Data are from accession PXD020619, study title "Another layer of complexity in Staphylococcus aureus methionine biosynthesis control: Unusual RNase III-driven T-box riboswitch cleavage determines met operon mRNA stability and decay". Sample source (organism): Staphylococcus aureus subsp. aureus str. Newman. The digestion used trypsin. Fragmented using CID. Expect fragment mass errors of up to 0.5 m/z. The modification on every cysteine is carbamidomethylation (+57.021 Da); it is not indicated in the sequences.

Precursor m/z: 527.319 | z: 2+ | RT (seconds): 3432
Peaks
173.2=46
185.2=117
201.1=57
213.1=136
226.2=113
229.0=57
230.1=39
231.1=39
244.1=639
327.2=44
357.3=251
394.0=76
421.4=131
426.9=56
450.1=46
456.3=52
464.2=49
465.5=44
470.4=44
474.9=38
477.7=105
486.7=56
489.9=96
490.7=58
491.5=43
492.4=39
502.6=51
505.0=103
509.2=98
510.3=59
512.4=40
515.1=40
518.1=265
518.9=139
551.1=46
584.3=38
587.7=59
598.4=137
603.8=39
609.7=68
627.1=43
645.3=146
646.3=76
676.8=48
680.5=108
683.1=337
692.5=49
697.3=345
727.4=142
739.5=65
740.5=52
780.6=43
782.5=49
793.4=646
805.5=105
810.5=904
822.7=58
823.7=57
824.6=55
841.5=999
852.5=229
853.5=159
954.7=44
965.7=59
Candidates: {"VLNEQLIPK": 0.99}
Formula: C48H84N12O14; Calculated mass: 1052.6230 Da; Intensity explained: 51%; Taxon: Staphylococcus aureus; Order not shown by the fragments: P8-K9
What each peak is:
244.1: y2+ +PK
357.3: y3+ +I
470.4: y4+ +L
598.4: y5+ +Q
727.4: y6+ +E
841.5: y7+ +N
421.4: y7++
954.7: y8+ +L
477.7: y8++
213.1: b2+ +VL
327.2: b3+ +N
456.3: b4+ +E
584.3: b5+ +Q
697.3: b6+ +L
810.5: b7+ +I
226.2: y2-H2O+
185.2: a2+
782.5: a7+